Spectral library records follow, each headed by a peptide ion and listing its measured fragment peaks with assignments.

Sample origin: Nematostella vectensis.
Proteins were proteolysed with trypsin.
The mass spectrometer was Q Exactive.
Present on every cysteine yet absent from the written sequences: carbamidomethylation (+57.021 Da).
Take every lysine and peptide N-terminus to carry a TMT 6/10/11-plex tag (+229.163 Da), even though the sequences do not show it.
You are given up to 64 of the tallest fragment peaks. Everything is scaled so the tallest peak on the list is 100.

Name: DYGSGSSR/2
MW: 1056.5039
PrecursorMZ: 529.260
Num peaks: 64
110.071 10
112.087 24 imm(R-NH3)
113.071 6
115.086 11
116.070 14
136.075 8 imm(Y)
140.047 9
143.081 5
158.092 37 y(1)-NH3
168.065 8
171.076 9
175.118 73 y(1)
176.159 8
188.159 9
202.118 4
227.113 5
230.169 35 whole tag
245.123 19 y(2)-NH3
248.180 11
262.150 6 y(2)
273.211 10
317.654 5
332.155 6 y(3)-NH3
335.148 5
345.196 48 b(1)
346.165 5
377.202 8
385.714 5
444.255 7
480.264 7 a(2)
491.255 5
505.247 5
507.258 11
511.247 7
514.252 10
520.252 42 parent-H2O++
526.792 12
550.256 14 y(6)
550.815 24
565.280 17 b(3)
591.312 12
619.823 13
633.821 30
634.298 5 b(4)-H2O
640.818 5
652.311 20 b(4)
695.308 7 y(7)-H2O
696.291 5 y(7)-NH3
709.332 33 b(5)
713.318 90 y(7)
753.396 9
768.370 20 a(6)
777.345 5
778.353 13 b(6)-H2O
796.364 26 b(6)
828.344 16
855.400 9 a(7)
865.388 6 b(7)-H2O
882.359 12
883.391 8 b(7)
898.482 41
899.379 19
900.378 100
964.477 6
Confidence: 0.99

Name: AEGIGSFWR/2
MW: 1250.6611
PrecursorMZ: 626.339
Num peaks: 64
102.055 5 imm(E)
110.071 31
112.087 14 imm(R-NH3)
115.086 6
116.070 10
120.080 63 imm(F)
132.080 3
132.144 5
136.075 12
157.108 3 y(1)-H2O
157.133 4
158.091 26 y(1)-NH3
159.091 99 imm(W)
175.086 3
175.118 100 y(1)
176.159 16
187.086 4
188.159 13
229.107 7
230.169 90 whole tag
248.180 10
272.170 5
273.211 19 a(1)
299.148 11
301.206 25 b(1)
306.159 4 FW-CO internal
327.144 14
334.153 5 FW internal
343.252 4
344.170 33 y(2)-NH3
361.198 11 y(2)
376.274 14
402.254 10 a(2)
430.248 22 b(2)
487.270 22 b(3)
491.239 8 y(3)-NH3
508.264 4 y(3)
572.360 13 a(4)
575.339 4
595.298 3 y(4)
600.353 20 b(4)
611.330 5
617.332 17 parent-H2O++
652.318 12 y(5)
657.374 24 b(5)
684.380 5
716.411 12 a(6)
726.395 26 b(6)-H2O
744.406 62 b(6)
765.400 3 y(6)
772.434 4
781.376 4
805.396 3 y(7)-NH3
822.422 36 y(7)
845.468 5
863.479 29 a(7)
873.464 18 b(7)-H2O
891.474 46 b(7)
933.451 5 y(8)-H2O
951.464 24 y(8)
1022.503 21
1049.559 8
1076.514 24
1093.537 80
Confidence: 0.99